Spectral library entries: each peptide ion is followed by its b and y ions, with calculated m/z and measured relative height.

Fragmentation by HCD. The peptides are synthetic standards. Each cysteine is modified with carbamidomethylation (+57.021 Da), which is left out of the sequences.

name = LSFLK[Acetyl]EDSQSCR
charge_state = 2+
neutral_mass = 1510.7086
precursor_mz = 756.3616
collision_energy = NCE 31
m/z  intensità  assegnazione
175.119  7  y(1)
201.123  8  b(2)
335.150  5  y(2)
348.192  20  b(3)
422.182  15  y(3)
461.276  4  b(4)
526.227  14  y(8)^2
550.240  8  y(4)
582.769  10  y(9)^2
631.381  3  b(5)
637.272  40  y(5)
656.304  6  y(10)^2
752.299  49  y(6)
881.342  100  y(7)
1051.447  97  y(8)
1164.531  34  y(9)
1311.600  10  y(10)
1398.632  6  y(11)

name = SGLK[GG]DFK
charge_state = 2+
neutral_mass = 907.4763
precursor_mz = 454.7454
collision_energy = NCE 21
m/z  intensità  assegnazione
145.061  8  b(2)
147.113  14  y(1)
258.145  10  b(3)
294.181  100  y(2)
382.719  22  y(5)^2
409.208  19  y(3)
411.229  16  y(6)^2
500.283  13  b(4)
615.310  80  b(5)
651.346  51  y(4)
762.378  12  b(6)
764.430  17  y(5)
821.452  7  y(6)

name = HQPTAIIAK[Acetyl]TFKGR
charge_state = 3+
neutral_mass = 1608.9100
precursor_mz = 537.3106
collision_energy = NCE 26
m/z  intensità  assegnazione
232.140  2  y(2)
266.125  27  b(2)
304.679  1  y(5)^2
360.235  1  y(3)
389.732  2  y(6)^2
425.251  4  y(7)^2
481.793  6  y(8)^2
507.304  4  y(4)
535.262  4  b(5)
538.335  3  y(9)^2
573.853  3  y(10)^2
608.352  8  y(5)
624.377  4  y(11)^2
648.346  7  b(6)
672.904  100  y(12)^2
736.933  9  y(13)^2
761.430  3  b(7)
778.457  5  y(6)
832.468  2  b(8)
849.494  14  y(7)
962.578  5  y(8)
1075.662  1  y(9)
1146.699  1  y(10)